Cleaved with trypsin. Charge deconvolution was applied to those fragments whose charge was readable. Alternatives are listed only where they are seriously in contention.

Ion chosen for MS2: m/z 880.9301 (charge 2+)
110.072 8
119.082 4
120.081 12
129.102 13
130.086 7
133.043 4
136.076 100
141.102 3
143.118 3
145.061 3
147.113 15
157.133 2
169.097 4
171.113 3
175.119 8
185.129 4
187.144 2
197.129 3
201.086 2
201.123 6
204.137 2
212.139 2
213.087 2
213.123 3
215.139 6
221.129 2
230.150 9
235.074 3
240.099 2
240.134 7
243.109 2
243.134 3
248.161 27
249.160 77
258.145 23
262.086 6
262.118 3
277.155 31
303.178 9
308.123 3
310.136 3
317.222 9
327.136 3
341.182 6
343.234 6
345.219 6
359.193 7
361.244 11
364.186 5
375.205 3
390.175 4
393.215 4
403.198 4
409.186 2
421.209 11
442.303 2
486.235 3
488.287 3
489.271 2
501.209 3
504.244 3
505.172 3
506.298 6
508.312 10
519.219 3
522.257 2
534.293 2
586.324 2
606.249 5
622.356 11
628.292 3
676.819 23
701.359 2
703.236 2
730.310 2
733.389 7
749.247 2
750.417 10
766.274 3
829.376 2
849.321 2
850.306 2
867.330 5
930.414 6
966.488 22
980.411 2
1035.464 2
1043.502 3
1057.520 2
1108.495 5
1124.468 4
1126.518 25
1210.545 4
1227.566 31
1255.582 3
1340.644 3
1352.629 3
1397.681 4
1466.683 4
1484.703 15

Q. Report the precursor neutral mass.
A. It comes to 1759.846 Da, via (m/z − 1.00728) × 2.

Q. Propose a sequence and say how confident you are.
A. YLSGLTC[Carbamidomethyl]SEQNFITK [confident, 99%]

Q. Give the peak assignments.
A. immonium F = 120.081 | y1-H2O = 129.102 | y1-NH3 = 130.086 | immonium C(cam) = 133.043 | immonium Y = 136.076 | int(GL-CO) = 143.118 | int(SG) = 145.061 | y1 = 147.113 | int(GL) = 171.113 | int(LT-CO) = 187.144 | int(LT-H2O) = 197.129 | int(LS) = 201.123 | int(LT) = 215.139 | y2-H2O = 230.150 | int(LSG-H2O) = 240.134 | int(QN) = 243.109 | y2 = 248.161 | a2 = 249.160 | int(LSG) = 258.145 | int(TC[Carbamidomethyl]) = 262.086 | int(NF) = 262.118 | b2 = 277.155 | y3-H2O = 343.234 | int(SGLT) = 359.193 | y3 = 361.244 | b3 = 364.186 | int(NFI) = 375.205 | int(QNF) = 390.175 | a4 = 393.215 | b4-H2O = 403.198 | b4 = 421.209 | int(C[Carbamidomethyl]SEQ) = 505.172 | a5 = 506.298 | y4 = 508.312 | int(EQNF) = 519.219 | b5 = 534.293 | y5 = 622.356 | y6-NH3 = 733.389 | y6 = 750.417 | y8 = 966.488 | y9 = 1126.518 | y10-NH3 = 1210.545 | y10 = 1227.566 | y11 = 1340.644 | y12 = 1397.681 | y13-H2O = 1466.683 | y13 = 1484.703

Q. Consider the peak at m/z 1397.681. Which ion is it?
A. That's y12 at m/z 1397.681, in other words the last 12 residues (GLTCSEQNFITK), charge 1+.